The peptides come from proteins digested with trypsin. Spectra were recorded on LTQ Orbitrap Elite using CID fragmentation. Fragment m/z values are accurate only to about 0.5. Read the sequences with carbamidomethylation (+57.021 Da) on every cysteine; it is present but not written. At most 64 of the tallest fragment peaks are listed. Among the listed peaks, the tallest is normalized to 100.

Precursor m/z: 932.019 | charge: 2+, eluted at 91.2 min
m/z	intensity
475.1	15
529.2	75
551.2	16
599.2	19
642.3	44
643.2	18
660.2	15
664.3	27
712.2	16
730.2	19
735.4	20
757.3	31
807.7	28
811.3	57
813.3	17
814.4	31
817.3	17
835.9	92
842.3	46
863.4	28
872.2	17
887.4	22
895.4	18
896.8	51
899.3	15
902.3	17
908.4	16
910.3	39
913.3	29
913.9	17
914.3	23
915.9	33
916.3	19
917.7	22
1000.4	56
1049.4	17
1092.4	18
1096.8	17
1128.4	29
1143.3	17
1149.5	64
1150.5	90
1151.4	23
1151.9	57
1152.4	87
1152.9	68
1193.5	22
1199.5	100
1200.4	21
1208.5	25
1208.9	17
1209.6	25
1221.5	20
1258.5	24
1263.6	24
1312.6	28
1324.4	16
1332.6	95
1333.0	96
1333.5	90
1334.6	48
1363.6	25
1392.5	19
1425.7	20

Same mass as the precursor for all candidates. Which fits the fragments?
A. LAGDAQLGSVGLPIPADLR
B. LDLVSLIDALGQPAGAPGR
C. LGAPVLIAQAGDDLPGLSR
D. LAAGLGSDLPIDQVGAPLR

Final answer: C, LGAPVLIAQAGDDLPGLSR. In terms of matched b and y ions, the counts are 2 for A, 1 for B, 16 for C and 1 for D.

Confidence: 0.99
Explained peaks: y5 (529.2), y6 (642.3), y7 (757.3), y8 (872.2), y10 (1000.4), y11 (1128.4), y12 (1199.5), y13 (1312.6), y14 (1425.7), y16(2+) (811.3), b6 (551.2), b7 (664.3), b8 (735.4), b9 (863.4), b13 (1221.5), a13 (1193.5), y6 13C (643.2), y12 13C (1200.4)